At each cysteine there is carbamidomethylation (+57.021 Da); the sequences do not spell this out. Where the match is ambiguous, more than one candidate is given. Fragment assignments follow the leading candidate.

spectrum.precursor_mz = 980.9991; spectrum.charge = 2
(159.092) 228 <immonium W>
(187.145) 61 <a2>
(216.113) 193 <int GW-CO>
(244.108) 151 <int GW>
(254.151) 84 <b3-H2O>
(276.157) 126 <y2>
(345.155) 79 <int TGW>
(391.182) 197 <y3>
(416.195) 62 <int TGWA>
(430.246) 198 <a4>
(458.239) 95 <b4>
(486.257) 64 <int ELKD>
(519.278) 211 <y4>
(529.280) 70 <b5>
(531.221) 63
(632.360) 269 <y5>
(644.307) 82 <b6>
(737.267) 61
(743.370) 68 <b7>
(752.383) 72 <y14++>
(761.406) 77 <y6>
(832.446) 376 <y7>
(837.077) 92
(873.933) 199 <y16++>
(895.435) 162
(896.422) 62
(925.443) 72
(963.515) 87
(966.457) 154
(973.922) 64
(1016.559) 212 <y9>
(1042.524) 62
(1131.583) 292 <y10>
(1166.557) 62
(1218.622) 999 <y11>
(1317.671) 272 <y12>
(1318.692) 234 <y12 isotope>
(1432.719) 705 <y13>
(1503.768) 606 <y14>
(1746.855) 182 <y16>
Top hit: LTGWADVSDALAELKDEK
Est. probability: 99%
Not ruled out: none found
Mods: none | Molecular formula: C86H137N21O31 | Error: +2.4 ppm | Backbone bonds with an ion: 13 of 17 | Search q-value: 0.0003 | From protein: Solute carrier family 2, facilitated glucose transporter member 4 (Slc2a4, P14142) | Order not shown by the fragments: L1-T2, G3-W4, A10-L11, E17-K18

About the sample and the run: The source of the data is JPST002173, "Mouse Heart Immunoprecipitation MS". The origin of the sample is Mus musculus. The enzyme used for digestion was trypsin. Instrument: Q Exactive.